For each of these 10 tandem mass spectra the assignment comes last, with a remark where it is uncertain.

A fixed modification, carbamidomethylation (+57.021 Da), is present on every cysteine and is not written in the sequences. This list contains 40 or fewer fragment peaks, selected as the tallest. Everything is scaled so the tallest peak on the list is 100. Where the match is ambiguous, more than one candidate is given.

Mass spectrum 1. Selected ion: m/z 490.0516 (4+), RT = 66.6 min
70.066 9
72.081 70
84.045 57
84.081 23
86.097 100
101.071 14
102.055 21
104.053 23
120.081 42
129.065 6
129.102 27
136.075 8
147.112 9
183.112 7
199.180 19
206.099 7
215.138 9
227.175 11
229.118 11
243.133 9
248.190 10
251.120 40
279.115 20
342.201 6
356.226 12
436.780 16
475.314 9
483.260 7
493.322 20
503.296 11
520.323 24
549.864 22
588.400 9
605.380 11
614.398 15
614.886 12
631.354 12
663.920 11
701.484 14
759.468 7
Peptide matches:
1) KLNFQVELLLDKLKQK | 99%
Elemental formula: C91H157N23O24
Fragment annotation: 72.081 immonium V, 84.045 immonium E-H2O, 84.081 immonium K-NH3, 86.097 immonium L/I, 101.071 immonium Q, 102.055 immonium E, 120.081 immonium F, 129.102 y1-H2O, 147.112 y1, 199.180 internal LL-CO, 215.138 internal EL-CO, 227.175 internal LL, 229.118 internal VE, 243.133 internal EL, 342.201 internal VEL, 356.226 b3, 436.780 y7^2+, 493.322 y8^2+, 503.296 b4, 549.864 y9^2+, 605.380 y10-H2O^2+, 631.354 b5, 663.920 y11^2+, 759.468 y6

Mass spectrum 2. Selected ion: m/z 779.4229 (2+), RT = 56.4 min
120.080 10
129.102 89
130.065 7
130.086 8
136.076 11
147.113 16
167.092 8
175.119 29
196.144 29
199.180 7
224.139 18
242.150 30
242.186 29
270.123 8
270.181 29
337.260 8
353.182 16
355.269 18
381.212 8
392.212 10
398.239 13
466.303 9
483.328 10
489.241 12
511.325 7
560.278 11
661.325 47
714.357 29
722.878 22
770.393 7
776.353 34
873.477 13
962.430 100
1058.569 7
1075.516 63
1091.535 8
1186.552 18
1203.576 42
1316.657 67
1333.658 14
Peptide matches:
1) IKLQIWDTAGQER | 60%
2) IKIQLWDTAGQER | 25%
3) IKLQLWDTAGQER | 10%
The I/L forms fit the peaks equally well.
Fragment annotation (top candidate): 175.119 y1, 242.150 internal LQ, 242.186 b2, 337.260 b3-H2O, 355.269 b3, 466.303 b4-NH3, 483.328 b4, 489.241 y4, 560.278 y5, 661.325 y6, 722.878 y12^2+, 776.353 y7, 962.430 y8, 1075.516 y9, 1186.552 y10-NH3, 1203.576 y10, 1316.657 y11

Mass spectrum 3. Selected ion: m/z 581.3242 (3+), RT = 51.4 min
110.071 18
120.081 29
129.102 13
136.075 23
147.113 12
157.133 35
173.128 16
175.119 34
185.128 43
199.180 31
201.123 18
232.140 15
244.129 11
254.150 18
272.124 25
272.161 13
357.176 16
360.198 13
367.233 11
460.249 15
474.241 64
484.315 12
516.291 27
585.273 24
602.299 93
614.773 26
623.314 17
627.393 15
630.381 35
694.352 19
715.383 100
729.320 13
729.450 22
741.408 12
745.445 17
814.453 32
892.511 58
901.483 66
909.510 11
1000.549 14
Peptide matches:
1) LASIVEQVSVLQNQGR selected as M+1 | 90%
Elemental formula: C74H129N23O25
Fragment annotation: 157.133 a2, 173.128 internal SI-CO, 175.119 y1, 185.128 b2, 201.123 internal SI, 232.140 y2, 254.150 b3-H2O, 272.161 b3, 357.176 internal VEQ, 360.198 y3, 367.233 b4-H2O, 474.241 y4, 484.315 b5, 585.273 y5-NH3, 602.299 y5, 715.383 y6, 741.408 b7, 814.453 y7, 901.483 y8, 909.510 b9-H2O, 1000.549 y9

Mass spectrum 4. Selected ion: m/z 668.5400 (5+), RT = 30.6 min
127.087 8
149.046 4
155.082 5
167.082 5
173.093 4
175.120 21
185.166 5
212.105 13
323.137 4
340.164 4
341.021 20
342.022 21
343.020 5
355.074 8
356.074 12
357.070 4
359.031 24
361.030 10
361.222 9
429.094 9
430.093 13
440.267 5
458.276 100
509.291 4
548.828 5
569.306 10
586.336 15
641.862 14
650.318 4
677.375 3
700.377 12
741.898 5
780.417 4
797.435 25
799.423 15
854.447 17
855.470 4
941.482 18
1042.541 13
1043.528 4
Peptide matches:
1) GPPRPRPAPAVGEAEDKEN(+0.98)QQATSGPNQPSVR | 35%
2) GPPRPRPAPAVGEAEDKENQ(+0.98)QATSGPNQPSVR | 20%
3) GPPRPRPAPAVGEAEDKENQQ(+0.98)ATSGPNQPSVR | 15%
4) GPPRPRPAPAVGEAEDKENQQATSGPNQPSVR selected as M+1 | 15%
Fragment annotation (top candidate): 127.087 a2, 155.082 b2, 173.093 internal AT, 175.120 y1, 212.105 internal PN, 340.164 internal PNQ, 361.222 y3, 440.267 y4-H2O, 458.276 y4, 548.828 b11^2+, 569.306 y5-NH3, 586.336 y5, 641.862 b13^2+, 677.375 b14^2+, 700.377 y6, 741.898 b15^2+, 780.417 y7-NH3, 797.435 y7, 799.423 b16^2+, 854.447 y8, 941.482 y9, 1042.541 y10

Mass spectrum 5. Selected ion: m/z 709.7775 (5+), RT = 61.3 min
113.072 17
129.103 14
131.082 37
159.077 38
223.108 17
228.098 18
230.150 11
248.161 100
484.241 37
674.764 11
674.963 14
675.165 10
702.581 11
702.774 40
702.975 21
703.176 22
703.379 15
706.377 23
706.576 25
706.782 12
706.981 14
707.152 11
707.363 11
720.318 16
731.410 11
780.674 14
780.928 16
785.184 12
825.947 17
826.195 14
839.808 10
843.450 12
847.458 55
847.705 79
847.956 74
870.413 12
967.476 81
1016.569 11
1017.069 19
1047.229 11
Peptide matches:
1) GTSYQSPHGIPIDLLDRLLIVSTTPYSEKDTK | 90%
Elemental formula: C158H254N40O52
Fragment annotation: 129.103 y1-H2O, 131.082 a2, 159.077 b2, 228.098 b3-H2O, 230.150 y2-H2O, 248.161 y2, 484.241 y8^2+, 706.377 parent-NH3^5+, 706.576 parent-NH3^5+ M+1, 706.782 parent-NH3^5+ M+2, 706.981 parent-NH3^5+ M+3, 707.363 y6, 720.318 internal PYSEKD, 731.410 y19^3+, 839.808 y22^3+, 847.956 y15^2+, 870.413 y7, 967.476 y8

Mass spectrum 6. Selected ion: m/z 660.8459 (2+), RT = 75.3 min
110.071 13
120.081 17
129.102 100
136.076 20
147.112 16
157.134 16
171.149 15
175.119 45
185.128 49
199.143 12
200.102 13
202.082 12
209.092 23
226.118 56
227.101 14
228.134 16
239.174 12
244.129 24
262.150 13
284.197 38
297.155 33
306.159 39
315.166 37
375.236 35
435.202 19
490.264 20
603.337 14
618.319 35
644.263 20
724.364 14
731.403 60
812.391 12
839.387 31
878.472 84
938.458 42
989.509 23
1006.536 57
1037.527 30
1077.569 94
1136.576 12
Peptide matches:
1) DKAQFLQDISR | 99%
Elemental formula: C57H93N17O19
Fragment annotation: 120.081 immonium F, 175.119 y1, 200.102 internal AQ, 226.118 b2-H2O, 227.101 b2-NH3, 244.129 b2, 262.150 y2, 297.155 b3-H2O, 315.166 b3, 375.236 y3, 490.264 y4, 603.337 y10^2+, 618.319 y5, 731.403 y6, 878.472 y7, 989.509 y8-NH3, 1006.536 y8, 1077.569 y9

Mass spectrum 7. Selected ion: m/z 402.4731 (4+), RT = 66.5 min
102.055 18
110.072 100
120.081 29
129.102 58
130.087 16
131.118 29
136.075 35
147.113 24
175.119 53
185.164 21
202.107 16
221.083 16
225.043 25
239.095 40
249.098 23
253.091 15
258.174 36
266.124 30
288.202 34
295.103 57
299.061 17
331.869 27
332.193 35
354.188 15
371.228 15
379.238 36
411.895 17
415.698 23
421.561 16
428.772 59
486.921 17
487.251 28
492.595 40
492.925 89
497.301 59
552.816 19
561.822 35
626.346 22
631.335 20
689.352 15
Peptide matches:
1) LQNEEHVIEALRR | 99%
Elemental formula: C68H115N23O22
Fragment annotation: 102.055 immonium E, 110.072 immonium H, 175.119 y1, 258.174 y4^2+, 331.869 y8^3+, 379.238 y6^2+, 428.772 y7^2+, 497.301 y8^2+, 552.816 y9-H2O^2+, 561.822 y9^2+, 626.346 y10^2+

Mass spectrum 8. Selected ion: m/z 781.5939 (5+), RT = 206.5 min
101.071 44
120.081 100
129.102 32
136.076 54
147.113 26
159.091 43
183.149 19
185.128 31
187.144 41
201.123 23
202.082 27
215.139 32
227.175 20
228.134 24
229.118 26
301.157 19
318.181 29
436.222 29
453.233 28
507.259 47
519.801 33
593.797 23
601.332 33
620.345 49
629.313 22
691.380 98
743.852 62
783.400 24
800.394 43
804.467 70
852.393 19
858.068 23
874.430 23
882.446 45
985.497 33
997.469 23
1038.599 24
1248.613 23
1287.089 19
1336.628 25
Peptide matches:
1) YGVKPHDIFEANDLFENTNHTQVQSTLLALASMAK selected as M+1 | 75%
Fragment annotation: 101.071 immonium Q, 120.081 immonium F, 129.102 y1-H2O, 136.076 immonium Y, 147.113 y1, 185.128 internal LA, 187.144 internal TL-CO, 201.123 y2-NH3, 215.139 internal TL, 227.175 internal LL, 228.134 internal QV, 229.118 internal DI, 436.222 y4, 507.259 y5, 593.797 b10^2+, 620.345 y6, 629.313 b11^2+, 691.380 y7, 743.852 b13^2+, 800.394 b14^2+, 804.467 y8

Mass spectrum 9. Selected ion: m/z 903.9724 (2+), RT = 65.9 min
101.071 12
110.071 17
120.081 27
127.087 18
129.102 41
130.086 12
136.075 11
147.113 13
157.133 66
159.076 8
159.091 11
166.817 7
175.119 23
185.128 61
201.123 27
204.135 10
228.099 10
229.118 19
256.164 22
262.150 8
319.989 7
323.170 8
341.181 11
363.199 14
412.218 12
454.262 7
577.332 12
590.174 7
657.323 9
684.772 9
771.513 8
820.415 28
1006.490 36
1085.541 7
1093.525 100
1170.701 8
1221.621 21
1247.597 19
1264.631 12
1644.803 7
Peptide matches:
1) AIASSLK(+43.01)SWNETLTSR | 98%
Elemental formula: C77H127N23O27
Fragment annotation: 157.133 a2, 159.076 internal AS, 159.091 immonium W, 175.119 y1, 185.128 b2, 201.123 internal SL, 256.164 b3, 262.150 y2, 363.199 y3, 412.218 b5-H2O, 577.332 y5, 657.323 b12-H2O^2+, 820.415 y7, 1006.490 y8, 1093.525 y9, 1247.597 y10-NH3, 1264.631 y10

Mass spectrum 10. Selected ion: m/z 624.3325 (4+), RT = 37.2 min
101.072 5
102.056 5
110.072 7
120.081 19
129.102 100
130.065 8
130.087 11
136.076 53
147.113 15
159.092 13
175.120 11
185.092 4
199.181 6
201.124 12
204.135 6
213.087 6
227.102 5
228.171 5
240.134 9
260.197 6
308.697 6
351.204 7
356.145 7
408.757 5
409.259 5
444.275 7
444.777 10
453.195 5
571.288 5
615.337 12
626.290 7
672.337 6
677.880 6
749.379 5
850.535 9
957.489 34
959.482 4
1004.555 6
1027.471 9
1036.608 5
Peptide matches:
1) VKETQYYDILGVKPSASPEEIK | 90%
Elemental formula: C113H180N26O37
Fragment annotation: 101.072 immonium Q, 102.056 immonium E, 129.102 y1-H2O, 130.087 y1-NH3, 136.076 immonium Y, 147.113 y1, 228.171 b2, 260.197 y2, 356.145 internal PEE, 615.337 y5, 677.880 y13^2+, 749.379 b6, 957.489 y9, 1027.471 b8

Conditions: The analysed material came from Homo sapiens. Protein cleavage by trypsin. Fragmentation was carried out by HCD.